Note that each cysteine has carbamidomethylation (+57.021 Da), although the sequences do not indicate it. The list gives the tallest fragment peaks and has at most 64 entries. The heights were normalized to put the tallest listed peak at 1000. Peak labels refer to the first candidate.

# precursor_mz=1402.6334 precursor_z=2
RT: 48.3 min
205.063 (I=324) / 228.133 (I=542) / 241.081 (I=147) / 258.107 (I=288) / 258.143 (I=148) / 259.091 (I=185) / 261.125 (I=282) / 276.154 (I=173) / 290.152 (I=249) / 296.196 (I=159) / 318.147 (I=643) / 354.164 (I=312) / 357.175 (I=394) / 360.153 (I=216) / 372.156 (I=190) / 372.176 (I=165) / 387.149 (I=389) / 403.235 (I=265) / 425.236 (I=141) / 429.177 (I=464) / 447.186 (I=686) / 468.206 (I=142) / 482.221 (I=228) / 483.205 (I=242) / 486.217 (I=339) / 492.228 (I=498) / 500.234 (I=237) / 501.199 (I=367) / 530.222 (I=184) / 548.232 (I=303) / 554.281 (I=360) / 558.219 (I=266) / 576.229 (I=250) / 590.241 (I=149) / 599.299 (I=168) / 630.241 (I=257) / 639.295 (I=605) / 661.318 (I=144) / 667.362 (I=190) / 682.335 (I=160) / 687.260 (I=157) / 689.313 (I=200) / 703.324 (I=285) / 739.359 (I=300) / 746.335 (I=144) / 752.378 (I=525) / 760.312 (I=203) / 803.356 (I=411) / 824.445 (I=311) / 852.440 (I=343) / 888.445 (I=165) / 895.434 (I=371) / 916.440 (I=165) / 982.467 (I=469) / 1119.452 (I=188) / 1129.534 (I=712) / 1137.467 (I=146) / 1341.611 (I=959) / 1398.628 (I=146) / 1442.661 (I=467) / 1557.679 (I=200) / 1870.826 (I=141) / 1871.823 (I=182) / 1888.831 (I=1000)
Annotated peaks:
y2	276.154
y4	492.228
y5	639.295
y6	752.378
y7	895.434
y8	982.467
y9	1129.534
y11	1341.611
y12	1442.661
y13	1557.679
y16	1888.831
b2	228.133
b3	357.175
b4	486.217
b5	599.299
b6	746.335
b7	803.356
b8	916.440
y2-H2O	258.143
y16-H2O	1870.826
y16-NH3	1871.823
b4-H2O	468.206
b6-CH4SO	682.335
b7-CH4SO	739.359
b8-CH4SO	852.440
a8	888.445
int(M[Oxidation]G)	205.063
int(EE-H2O)	241.081
int(QE)	258.107
int(EE)	259.091
int(LM[Oxidation])	261.125
int(LM[Oxidation]G)	318.147
int(EEL-H2O)	354.164
int(PDF)	360.153
int(EEL)	372.176
int(QEE)	387.149
int(ELM[Oxidation]G)	447.186
int(QEEL)	500.234
int(PSFDT)	548.232
int(PDFSE[Methyl])	590.241
int(PDFSE[Methyl]L)	703.324
Top candidate: VQEELM[Oxidation]GIPSFDTPDFSE[Methyl]LFSEEK (90%)
Modified residues: oxidation on M6 and methylation on E18
Molecular formula: C125H186N26O45S
Monoisotopic mass: 2803.2786 Da
Precursor error: -9.4 ppm
Explained intensity: 73%
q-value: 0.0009
Protein's organism: Flavobacterium johnsoniae
Observed mass: 2803.252 Da
Order taken from the database: V1-Q2, P9-F11, P14-D15, S21-E22, E23-K24

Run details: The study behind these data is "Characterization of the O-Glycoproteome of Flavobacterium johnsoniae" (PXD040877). Material from Flavobacterium johnsoniae UW101 was analysed. Sample details: strain: UW101; material: soluble fraction; extract: SDS-PAGE gel bands, trypsin digest. Enzyme used for proteolysis: trypsin. Measured on Orbitrap Fusion Lumos.